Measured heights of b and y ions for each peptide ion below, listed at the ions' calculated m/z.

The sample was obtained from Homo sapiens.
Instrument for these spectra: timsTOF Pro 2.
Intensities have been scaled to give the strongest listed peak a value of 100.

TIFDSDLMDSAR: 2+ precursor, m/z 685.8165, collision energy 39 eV
215.14 : 33.3 (b2) | 333.19 : 28.9 (y3) | 448.22 : 33.7 (y4) | 477.23 : 31.5 (b4) | 579.26 : 48.9 (y5) | 679.29 : 30.7 (b6)
692.34 : 34.4 (y6) | 792.38 : 24.8 (b7) | 807.37 : 80.8 (y7) | 894.40 : 73.7 (y8) | 1009.43 : 58.9 (y9) | 1156.49 : 100.0 (y10)
1269.58 : 15.6 (y11)

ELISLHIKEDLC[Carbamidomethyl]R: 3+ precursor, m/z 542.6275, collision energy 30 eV
335.15 : 65.5 (y2) | 448.23 : 66.9 (y3) | 535.77 : 45.9 (y8++) | 563.26 : 21.6 (y4) | 592.32 : 45.3 (y9++) | 635.83 : 67.6 (y10++)
692.30 : 48.7 (y5) | 692.37 : 100.0 (y11++) | 748.92 : 61.5 (y12++) | 820.40 : 66.2 (y6) | 933.48 : 63.5 (y7)

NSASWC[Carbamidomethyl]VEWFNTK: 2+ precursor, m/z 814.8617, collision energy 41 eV
202.08 : 53.1 (b2) | 360.15 : 67.2 (b4) | 362.20 : 65.6 (y3) | 509.27 : 70.3 (y4) | 546.23 : 54.7 (b5) | 695.35 : 29.7 (y5)
805.33 : 32.8 (b7) | 824.39 : 84.4 (y6) | 923.46 : 19.5 (y7) | 1083.49 : 100.0 (y8) | 1267.52 : 17.2 (b10) | 1269.57 : 41.4 (y9)
1356.60 : 57.8 (y10) | 1427.64 : 45.3 (y11)

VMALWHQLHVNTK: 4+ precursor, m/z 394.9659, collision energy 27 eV
231.12 : 74.1 (b2) | 248.16 : 57.3 (y2) | 362.20 : 55.2 (y3) | 415.24 : 56.6 (b4) | 461.27 : 56.6 (y4) | 488.77 : 100.0 (y8++)
490.26 : 67.8 (b8++) | 598.33 : 40.6 (y5) | 608.33 : 37.8 (b10++) | 711.41 : 23.1 (y6) | 839.47 : 53.1 (y7) | 976.53 : 60.2 (y8)
1162.61 : 30.8 (y9)

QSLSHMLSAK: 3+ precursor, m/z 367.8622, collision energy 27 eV
218.15 : 54.7 (y2) | 305.18 : 29.4 (y3) | 387.20 : 73.9 (y7++) | 418.27 : 33.5 (y4) | 443.74 : 36.7 (y8++) | 549.31 : 100.0 (y5)
553.27 : 29.8 (b5) | 686.37 : 28.2 (y6) | 773.40 : 36.3 (y7)

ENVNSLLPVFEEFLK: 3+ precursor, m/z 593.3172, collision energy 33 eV
504.77 : 100.0 (y8++) | 536.31 : 8.9 (y4) | 665.35 : 74.3 (y5) | 770.40 : 19.8 (b7) | 812.42 : 12.9 (y6) | 911.49 : 52.5 (y7)
1008.54 : 88.1 (y8) | 1121.62 : 44.6 (y9)

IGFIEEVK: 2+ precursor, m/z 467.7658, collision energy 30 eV
318.18 : 23.2 (b3) | 375.22 : 42.3 (y3) | 504.27 : 33.4 (y4) | 617.35 : 20.8 (y5) | 689.35 : 19.4 (b6) | 764.42 : 14.1 (y6)
821.44 : 100.0 (y7)

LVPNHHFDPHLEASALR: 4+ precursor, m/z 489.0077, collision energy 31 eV
288.20 : 70.4 (y2) | 359.24 : 29.6 (y3) | 446.27 : 35.0 (y4) | 448.75 : 49.0 (y8++) | 497.28 : 51.0 (y9++) | 517.31 : 85.9 (y5)
628.33 : 42.7 (y11++) | 646.35 : 100.0 (y6) | 696.85 : 41.7 (y12++) | 759.44 : 81.1 (y7) | 822.41 : 37.4 (y14++) | 896.49 : 41.7 (y8)
993.55 : 45.1 (y9) | 1108.57 : 35.9 (y10) | 1255.64 : 18.0 (y11)

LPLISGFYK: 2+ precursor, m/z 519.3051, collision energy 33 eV
310.18 : 41.4 (y2) | 457.24 : 28.0 (y3) | 514.27 : 28.3 (y4) | 581.37 : 36.1 (b6) | 601.30 : 94.1 (y5) | 714.38 : 79.7 (y6)
827.47 : 50.8 (y7) | 924.52 : 100.0 (y8)

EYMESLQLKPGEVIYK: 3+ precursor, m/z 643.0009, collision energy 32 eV
423.26 : 75.8 (y3) | 687.90 : 82.8 (y12++) | 703.34 : 42.4 (b12++) | 708.39 : 27.3 (y6) | 752.42 : 82.8 (y13++) | 805.45 : 87.9 (y7)
817.94 : 100.0 (y14++) | 881.37 : 56.5 (b7) | 933.54 : 93.9 (y8)

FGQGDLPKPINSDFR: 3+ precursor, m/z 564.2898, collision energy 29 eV
205.10 : 57.5 (b2) | 322.19 : 78.3 (y2) | 424.72 : 50.2 (y7++) | 437.21 : 26.4 (y3) | 488.76 : 44.3 (y8++) | 505.20 : 35.7 (b5)
524.25 : 17.9 (y4) | 537.29 : 72.4 (y9++) | 593.83 : 34.9 (y10++) | 618.29 : 43.8 (b6) | 638.29 : 31.5 (y5) | 651.35 : 71.0 (y11++)
679.86 : 100.0 (y12++) | 743.89 : 51.5 (y13++) | 751.37 : 15.3 (y6) | 772.40 : 82.1 (y14++) | 843.44 : 37.0 (b8) | 848.43 : 48.5 (y7)
976.52 : 37.5 (y8) | 1073.57 : 9.4 (y9) | 1186.66 : 22.1 (y10)

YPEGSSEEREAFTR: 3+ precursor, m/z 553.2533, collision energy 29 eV
454.73 : 67.7 (y7++) | 494.27 : 13.8 (y4) | 562.77 : 33.8 (y9++) | 623.31 : 16.9 (y5) | 634.80 : 100.0 (y11++) | 699.32 : 51.3 (y12++)
747.84 : 67.2 (y13++)